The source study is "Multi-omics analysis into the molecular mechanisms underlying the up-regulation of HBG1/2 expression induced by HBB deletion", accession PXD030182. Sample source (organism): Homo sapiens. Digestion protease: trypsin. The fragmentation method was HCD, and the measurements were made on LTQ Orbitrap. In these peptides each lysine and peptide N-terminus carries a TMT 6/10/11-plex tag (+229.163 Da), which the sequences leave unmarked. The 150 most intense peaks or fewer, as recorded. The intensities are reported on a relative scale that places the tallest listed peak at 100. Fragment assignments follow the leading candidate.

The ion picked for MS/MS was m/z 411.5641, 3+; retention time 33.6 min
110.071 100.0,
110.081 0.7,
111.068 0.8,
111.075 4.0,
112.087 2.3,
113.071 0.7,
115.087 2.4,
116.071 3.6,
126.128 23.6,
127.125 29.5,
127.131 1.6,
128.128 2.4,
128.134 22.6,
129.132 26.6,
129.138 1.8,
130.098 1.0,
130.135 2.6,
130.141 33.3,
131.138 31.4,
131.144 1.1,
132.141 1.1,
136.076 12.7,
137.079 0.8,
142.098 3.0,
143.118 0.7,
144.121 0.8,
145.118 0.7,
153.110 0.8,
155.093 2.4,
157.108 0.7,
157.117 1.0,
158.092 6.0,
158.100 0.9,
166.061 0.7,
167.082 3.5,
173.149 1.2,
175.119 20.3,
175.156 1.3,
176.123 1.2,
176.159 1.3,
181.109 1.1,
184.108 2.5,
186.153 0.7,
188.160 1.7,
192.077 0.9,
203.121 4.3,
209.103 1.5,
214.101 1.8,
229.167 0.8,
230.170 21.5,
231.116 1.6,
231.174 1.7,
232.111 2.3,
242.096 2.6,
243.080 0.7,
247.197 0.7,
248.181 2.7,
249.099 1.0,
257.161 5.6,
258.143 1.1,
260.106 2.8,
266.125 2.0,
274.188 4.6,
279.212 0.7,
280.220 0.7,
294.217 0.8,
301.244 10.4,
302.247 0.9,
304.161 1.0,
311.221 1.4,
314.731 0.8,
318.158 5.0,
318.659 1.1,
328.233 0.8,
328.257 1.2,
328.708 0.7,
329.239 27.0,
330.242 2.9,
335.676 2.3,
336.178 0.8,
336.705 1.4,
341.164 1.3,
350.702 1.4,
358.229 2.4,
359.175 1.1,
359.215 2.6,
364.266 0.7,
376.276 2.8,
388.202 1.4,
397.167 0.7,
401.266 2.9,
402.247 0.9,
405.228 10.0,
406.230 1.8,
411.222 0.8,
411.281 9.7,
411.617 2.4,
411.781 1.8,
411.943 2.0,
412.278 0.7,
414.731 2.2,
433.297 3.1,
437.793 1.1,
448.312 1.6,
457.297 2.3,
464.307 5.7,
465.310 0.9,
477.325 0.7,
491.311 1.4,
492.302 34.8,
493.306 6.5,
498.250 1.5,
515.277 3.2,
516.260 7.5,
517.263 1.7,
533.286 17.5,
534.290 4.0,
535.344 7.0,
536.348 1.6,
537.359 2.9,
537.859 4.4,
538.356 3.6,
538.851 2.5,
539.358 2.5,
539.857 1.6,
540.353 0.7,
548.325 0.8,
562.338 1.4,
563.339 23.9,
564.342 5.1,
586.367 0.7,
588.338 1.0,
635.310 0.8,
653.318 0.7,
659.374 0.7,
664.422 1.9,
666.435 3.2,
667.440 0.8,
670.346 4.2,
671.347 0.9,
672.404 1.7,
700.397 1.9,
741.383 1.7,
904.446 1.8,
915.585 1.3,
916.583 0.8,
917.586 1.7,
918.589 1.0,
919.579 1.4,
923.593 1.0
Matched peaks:
y(1): 175.119
y(2): 274.188
y(3): 405.228
y(4): 533.286
y(5): 670.346
y(5) 2+: 335.676
y(6): 741.383
y(7): 904.446
b(1): 329.239
b(2): 492.302
b(3): 563.339
b(4): 700.397
b(4) 2+: 350.702
b(5) 2+: 414.731
y(1)-H2O: 157.108
y(1)-NH3: 158.092
y(2)-NH3: 257.161
y(3)-NH3: 388.202
y(4)-H2O: 515.277
y(4)-NH3: 516.260
y(5)-NH3: 653.318
a(1): 301.244
a(2): 464.307
a(3): 535.344
a(4): 672.404
internal AH-CO: 181.109
internal MV-CO: 203.121
internal AH: 209.103
internal MV: 231.116
internal QM-CO: 232.111
internal QM: 260.106
internal HQ: 266.125
internal QMV: 359.175
internal HQM: 397.167
imm(H): 110.071
imm(R-NH3): 112.087
imm(Y): 136.076
tag ion: 230.170
reporter: 126.128
reporter: 127.125
reporter: 127.131
reporter: 128.128
reporter: 128.134
reporter: 129.132
reporter: 129.138
reporter: 130.135
reporter: 130.141
reporter: 131.138
reporter: 131.144
imm(H) iso1: 111.075
reporter iso1: 132.141
imm(Y) iso1: 137.079
y(1) iso1: 176.123
tag ion iso1: 231.174
a(1) iso1: 302.247
b(1) iso1: 330.242
y(5) 2+ iso1: 336.178
y(3) iso1: 406.230
a(2) iso1: 465.310
b(2) iso1: 493.306
y(4)-NH3 iso1: 517.263
y(4) iso1: 534.290
a(3) iso1: 536.348
b(3) iso1: 564.342
y(5) iso1: 671.347
Potential peptides:
  VYAHQMVR (99%)
Formula: C52[13C]4H90N15[15N]O13S | Precursor mass error: +0.5 ppm | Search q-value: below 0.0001 | Source protein: DNA mismatch repair protein Mlh1 (MLH1, P40692) | Position in protein: 378-385 | Species: Homo sapiens | Measured neutral mass: 1231.670 Da | Residues whose order the peaks leave open: none